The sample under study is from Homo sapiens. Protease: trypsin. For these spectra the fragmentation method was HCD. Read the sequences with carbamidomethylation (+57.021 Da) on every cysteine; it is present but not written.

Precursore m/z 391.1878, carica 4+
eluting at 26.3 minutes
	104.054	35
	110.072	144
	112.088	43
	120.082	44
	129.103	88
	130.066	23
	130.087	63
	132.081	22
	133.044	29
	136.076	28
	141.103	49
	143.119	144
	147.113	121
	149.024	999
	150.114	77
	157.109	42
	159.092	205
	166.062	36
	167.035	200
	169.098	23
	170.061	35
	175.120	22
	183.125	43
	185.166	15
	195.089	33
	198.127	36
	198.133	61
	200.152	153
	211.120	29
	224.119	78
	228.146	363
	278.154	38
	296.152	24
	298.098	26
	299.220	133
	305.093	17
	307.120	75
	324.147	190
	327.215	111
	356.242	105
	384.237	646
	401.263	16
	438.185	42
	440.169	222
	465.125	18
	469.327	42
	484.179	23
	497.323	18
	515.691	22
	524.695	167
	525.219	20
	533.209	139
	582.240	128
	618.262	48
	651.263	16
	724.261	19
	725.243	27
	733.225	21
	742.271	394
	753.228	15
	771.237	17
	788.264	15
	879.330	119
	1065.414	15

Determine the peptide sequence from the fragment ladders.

With a charge of 4+, the precursor at m/z 391.1878 amounts to 1560.722 Da as a neutral molecule.

y ladder, read from the C-terminal end, beginning with water plus a proton (19.018):
y1 147.113: +128.095 = K
y2 278.154: +131.041 = M
y3 438.185: +160.031 = C(+57.02)
y4 525.219: +87.034 = S
y5 582.240: +57.021 = G
y6 742.271: +160.031 = C(+57.02)
y7 879.330: +137.059 = H
y8 1065.414: +186.084 = W
Whole peptide (MH+) minus the last y ion: 496.32 = a gap that this step does not resolve

The b series is read from the N-terminus and starts from a proton (1.007):
b2 228.146: +227.139 = a gap consistent with A + R, or L/I + N, or Q + V
b3 327.215: +99.069 = V
b4 384.237: +57.022 = G
b5 497.323: +113.086 = L/I

Combined: [227.139]VGLWHCGSCMK. These steps give only the mass of each gap. Any L could be I.

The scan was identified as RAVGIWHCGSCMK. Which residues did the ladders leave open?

The gap of 227.139 is RA, calculated 227.138.
Peptide mass: 1560.711 Da (calculated).

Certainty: secure
Peak labels:
104.054  M immonium
110.072  H immonium
112.088  R-NH3 immonium
129.103  y(1)-H2O
130.087  y(1)-NH3
133.044  C(cam) immonium
147.113  y(1)
159.092  W immonium
200.152  a(2)
211.120  b(2)-NH3
228.146  b(2)
278.154  y(2)
296.152  WH-CO internal
298.098  HC internal
299.220  a(3)
305.093  CGS internal
324.147  WH internal
327.215  b(3)
356.242  a(4)
384.237  b(4)
438.185  y(3)
440.169  y(7)(2+)
465.125  CGSC internal
469.327  a(5)
484.179  WHC internal
497.323  b(5)
524.695  y(8)-NH3(2+)
525.219  y(4)
533.209  y(8)(2+)
582.240  y(5)
618.262  y(10)(2+)
724.261  y(6)-H2O
725.243  y(6)-NH3
742.271  y(6)
879.330  y(7)
1065.414  y(8)